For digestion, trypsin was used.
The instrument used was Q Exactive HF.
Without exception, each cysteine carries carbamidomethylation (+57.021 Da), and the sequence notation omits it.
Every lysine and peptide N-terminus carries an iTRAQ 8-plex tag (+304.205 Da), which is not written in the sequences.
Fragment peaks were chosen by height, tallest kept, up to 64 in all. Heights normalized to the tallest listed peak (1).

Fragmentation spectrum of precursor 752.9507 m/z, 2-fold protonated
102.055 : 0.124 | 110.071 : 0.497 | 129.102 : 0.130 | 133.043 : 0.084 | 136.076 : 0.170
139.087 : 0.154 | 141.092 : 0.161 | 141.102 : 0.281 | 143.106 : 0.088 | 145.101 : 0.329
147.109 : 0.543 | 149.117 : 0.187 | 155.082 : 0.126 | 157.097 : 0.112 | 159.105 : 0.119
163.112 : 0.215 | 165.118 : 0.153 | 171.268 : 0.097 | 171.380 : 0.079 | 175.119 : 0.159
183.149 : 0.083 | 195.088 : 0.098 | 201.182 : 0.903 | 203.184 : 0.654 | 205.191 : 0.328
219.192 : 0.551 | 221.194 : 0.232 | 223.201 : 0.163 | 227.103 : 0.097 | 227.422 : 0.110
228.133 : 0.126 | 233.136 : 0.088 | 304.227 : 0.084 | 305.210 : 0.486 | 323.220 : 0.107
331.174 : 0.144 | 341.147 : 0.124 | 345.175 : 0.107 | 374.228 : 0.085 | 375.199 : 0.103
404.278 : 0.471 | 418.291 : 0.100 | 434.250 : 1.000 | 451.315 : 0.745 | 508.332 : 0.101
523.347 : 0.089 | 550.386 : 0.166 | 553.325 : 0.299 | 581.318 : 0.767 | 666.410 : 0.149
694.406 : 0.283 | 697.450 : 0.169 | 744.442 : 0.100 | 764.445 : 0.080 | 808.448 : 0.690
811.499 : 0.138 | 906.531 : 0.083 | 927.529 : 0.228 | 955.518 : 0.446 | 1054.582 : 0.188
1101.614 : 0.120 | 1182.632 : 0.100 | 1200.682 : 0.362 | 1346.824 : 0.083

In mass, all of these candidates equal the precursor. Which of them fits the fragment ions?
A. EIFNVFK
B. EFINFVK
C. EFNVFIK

The answer is B. A count of matched b and y ions gives 7 for A, 10 for B and 4 for C.

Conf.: confident, 98%
Fragment ions:
y1 +K: 451.32
y2 +V: 550.39
y3 +F: 697.45
y4 +N: 811.50
b1 +E: 434.25
b2 +F: 581.32
b3 +I: 694.41
b4 +N: 808.45
b5 +F: 955.52
b6 +V: 1054.58
a2: 553.33
a3: 666.41
precursor-17^2: 744.44
internal FIN: 375.20
imm. E: 102.06
tag ion: 305.21